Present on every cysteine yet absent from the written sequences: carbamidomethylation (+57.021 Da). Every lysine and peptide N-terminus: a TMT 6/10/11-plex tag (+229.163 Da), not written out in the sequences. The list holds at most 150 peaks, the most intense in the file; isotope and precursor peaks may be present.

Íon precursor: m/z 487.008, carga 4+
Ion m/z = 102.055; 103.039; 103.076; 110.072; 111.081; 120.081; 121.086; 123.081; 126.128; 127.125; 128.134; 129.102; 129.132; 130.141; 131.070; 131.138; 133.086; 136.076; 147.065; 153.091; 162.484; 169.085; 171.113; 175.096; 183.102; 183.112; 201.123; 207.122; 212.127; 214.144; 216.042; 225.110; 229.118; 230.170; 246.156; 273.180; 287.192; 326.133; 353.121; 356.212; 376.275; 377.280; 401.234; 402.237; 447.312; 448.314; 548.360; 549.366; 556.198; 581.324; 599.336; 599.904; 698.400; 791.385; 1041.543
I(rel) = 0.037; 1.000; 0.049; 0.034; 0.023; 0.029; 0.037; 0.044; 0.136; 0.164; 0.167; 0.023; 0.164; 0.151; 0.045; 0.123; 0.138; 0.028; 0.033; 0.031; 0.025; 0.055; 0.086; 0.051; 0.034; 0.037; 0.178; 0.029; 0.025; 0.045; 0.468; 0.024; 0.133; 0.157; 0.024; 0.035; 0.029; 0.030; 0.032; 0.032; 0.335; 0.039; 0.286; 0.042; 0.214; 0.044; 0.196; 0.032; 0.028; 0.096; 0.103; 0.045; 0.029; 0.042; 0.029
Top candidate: GNPTVEVDLY[Phospho]TAK
Probability: 99%
Alternative assignments: none close
Mods: phosphorylation on Y10; Elemental formula: C78[13C]8H140N17[15N]2O29P; Calculated mass: 1944.0011 Da; Matched intensity: 56%; Bonds covered: 9 of 12; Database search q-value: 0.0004
Peak annotations: [(216.042, "Y(ph) immonium"), (376.275, "y1"), (401.234, "b2"), (447.312, "y2"), (548.360, "y3"), (128.134, "reporter ion"), (129.132, "reporter ion"), (127.125, "reporter ion"), (230.170, "cleaved tag"), (130.141, "reporter ion"), (126.128, "reporter ion"), (131.138, "reporter ion"), (599.336, "b4"), (581.324, "b4-H2O"), (448.314, "y2 13C"), (791.385, "y4"), (402.237, "b2 13C"), (377.280, "y1 13C"), (102.055, "E immonium"), (549.366, "y3 13C"), (1041.543, "b8"), (287.192, "b1"), (698.400, "b5"), (136.076, "Y immonium")]

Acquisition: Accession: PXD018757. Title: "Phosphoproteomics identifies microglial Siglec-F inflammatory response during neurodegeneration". Sample origin: Mus musculus. Conditions of this sample: method: TMT labelled, phosphopeptide enrichment, LC-MS/MS; extract: phosphotyrosine enrichment. Digestion was done with trypsin. The peptide ions were fragmented by HCD.